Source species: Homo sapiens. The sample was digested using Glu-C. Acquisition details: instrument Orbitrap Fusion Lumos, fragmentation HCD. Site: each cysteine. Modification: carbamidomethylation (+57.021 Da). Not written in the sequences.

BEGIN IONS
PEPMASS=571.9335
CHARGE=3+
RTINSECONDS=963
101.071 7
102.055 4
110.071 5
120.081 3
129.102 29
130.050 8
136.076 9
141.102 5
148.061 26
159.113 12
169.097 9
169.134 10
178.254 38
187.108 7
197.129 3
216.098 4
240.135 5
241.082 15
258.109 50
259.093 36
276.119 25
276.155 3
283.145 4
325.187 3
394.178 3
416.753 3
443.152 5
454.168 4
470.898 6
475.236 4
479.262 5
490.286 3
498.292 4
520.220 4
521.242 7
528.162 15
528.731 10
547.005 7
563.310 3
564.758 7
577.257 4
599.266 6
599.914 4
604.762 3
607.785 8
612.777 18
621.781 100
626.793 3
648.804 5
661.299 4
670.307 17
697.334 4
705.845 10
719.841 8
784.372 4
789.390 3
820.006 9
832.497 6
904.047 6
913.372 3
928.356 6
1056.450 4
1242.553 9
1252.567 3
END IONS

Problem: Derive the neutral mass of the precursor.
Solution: Take the m/z, subtract 1.00728, multiply what remains by 3, and you get 1712.779 Da.

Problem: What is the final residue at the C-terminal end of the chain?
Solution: Glutamate, i.e. E.

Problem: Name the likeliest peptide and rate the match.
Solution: SVKCSVQHDSNPVQE
Match probability: 0.99

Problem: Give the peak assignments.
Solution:
101.071 → Imm-Q
102.055 → Imm-E
110.071 → Imm-H
130.050 → y_1-H2O
148.061 → y_1
159.113 → a_2
169.097 → b_2-H2O
169.134 → internal PV-CO
187.108 → b_2
197.129 → internal PV
258.109 → y_2-H2O
259.093 → y_2-NH3
276.119 → y_2
325.187 → internal PVQ
454.168 → internal HDSN
475.236 → b_4
521.242 → b_9++
564.758 → b_10++
612.777 → b_11-H2O++
621.781 → b_11++
661.299 → b_12-H2O++
670.307 → b_12++
719.841 → b_13++
789.390 → b_7
1242.553 → b_11

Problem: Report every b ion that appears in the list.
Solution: b2, b4, b7, b9, b10, b11, b12 and b13.

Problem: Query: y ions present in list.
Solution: y1 and y2.